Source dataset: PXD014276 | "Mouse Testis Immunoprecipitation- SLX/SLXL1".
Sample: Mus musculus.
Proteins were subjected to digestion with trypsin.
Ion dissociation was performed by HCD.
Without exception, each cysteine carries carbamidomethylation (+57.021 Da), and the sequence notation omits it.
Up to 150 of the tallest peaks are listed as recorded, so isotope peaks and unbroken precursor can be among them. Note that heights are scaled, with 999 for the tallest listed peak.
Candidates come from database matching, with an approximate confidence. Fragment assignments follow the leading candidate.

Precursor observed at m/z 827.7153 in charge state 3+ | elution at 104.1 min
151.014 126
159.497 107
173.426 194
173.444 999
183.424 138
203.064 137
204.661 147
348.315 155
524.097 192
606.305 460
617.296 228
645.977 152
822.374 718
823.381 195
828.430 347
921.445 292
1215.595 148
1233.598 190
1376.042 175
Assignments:
y_5 606.305
y_7 822.374
y_8 921.445
y_11 1233.598
y_11^2 617.296
y_11-H2O 1215.595
y_7 M+1 823.381
Best match: GLCSQQTDALSSPSQVTDWGTSR [0.60]